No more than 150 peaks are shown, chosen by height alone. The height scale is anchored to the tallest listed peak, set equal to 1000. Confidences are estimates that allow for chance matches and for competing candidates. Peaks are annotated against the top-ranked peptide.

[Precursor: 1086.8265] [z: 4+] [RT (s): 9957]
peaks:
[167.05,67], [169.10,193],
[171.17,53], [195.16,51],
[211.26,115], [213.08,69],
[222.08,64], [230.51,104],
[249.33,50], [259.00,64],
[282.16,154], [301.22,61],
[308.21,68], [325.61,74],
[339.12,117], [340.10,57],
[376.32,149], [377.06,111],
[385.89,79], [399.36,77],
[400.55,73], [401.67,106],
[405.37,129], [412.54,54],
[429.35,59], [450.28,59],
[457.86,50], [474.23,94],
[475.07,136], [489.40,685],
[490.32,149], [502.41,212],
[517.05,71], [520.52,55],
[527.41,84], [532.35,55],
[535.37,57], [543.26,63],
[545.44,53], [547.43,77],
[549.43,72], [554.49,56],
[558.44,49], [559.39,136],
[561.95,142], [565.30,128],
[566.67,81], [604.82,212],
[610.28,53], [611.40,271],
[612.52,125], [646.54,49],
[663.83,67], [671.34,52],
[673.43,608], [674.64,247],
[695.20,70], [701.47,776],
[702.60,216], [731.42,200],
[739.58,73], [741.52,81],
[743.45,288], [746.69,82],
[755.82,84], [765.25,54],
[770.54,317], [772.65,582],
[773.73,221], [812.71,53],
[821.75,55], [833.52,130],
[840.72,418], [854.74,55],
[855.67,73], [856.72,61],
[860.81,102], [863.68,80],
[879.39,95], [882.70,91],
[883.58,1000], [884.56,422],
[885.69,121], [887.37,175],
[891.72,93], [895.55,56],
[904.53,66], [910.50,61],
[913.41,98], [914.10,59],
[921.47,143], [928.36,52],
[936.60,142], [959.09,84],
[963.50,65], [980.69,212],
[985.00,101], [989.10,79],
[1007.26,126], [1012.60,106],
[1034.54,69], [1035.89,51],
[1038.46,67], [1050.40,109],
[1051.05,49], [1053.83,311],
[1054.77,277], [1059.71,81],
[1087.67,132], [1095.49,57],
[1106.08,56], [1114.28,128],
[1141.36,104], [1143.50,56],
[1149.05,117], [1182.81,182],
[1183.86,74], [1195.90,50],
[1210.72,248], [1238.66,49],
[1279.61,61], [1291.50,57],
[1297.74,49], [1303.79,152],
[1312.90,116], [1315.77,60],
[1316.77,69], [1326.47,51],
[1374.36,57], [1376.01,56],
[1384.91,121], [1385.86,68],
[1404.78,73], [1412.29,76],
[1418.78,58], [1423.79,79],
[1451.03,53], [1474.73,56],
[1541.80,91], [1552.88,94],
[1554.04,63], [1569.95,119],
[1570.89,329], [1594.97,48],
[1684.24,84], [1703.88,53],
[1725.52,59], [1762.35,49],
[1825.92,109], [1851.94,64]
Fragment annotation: 376.32 (y1 +K[TMT6plex]), 489.40 (y2 +L), 701.47 (y4 +PD), 772.65 (y5 +A), 1053.83 (y8 +PAI), 527.41 (y8(2+)), 1182.81 (y9 +E), 1141.36 (y19(2+)), 1376.01 (y23(2+)), 301.22 (b1 +[TMT6plex]-A), 558.44 (b4 +VSA), 673.43 (b5 +D), 770.54 (b6 +P), 883.58 (b7 +L), 980.69 (b8 +P), 1384.91 (b12), 1594.97 (b14 +PL), 1059.71 (b9-18), 490.32 (y2 isotope), 702.60 (y4 isotope), 773.73 (y5 isotope), 884.56 (b7 isotope), 1183.86 (y9 isotope), 1385.86 (b12 isotope)
Assignment: [TMT6plex]-AVSADPLPPPPLPLQPPFGPDFYSSDTEEPAIAPDLK[TMT6plex] 0.90
PTMs: a TMT 6/10/11-plex tag on the N-terminus and a TMT 6/10/11-plex tag on K37; Molecular formula: C197[13C]8H309N41[15N]2O60; Calculated mass: 4343.2659 Da; Error: +2.5 ppm; Bond coverage: 15 of 36; Protein match: MARVEL domain-containing protein 2 (MARVELD2, Q8N4S9); Residues: 40-76; Precursor neutral mass: 4343.277 Da

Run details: The sample is from Homo sapiens. Enzymatic digestion was performed using trypsin. Run on Orbitrap Fusion, fragmented with HCD. Fragment m/z values are accurate only to about 0.5.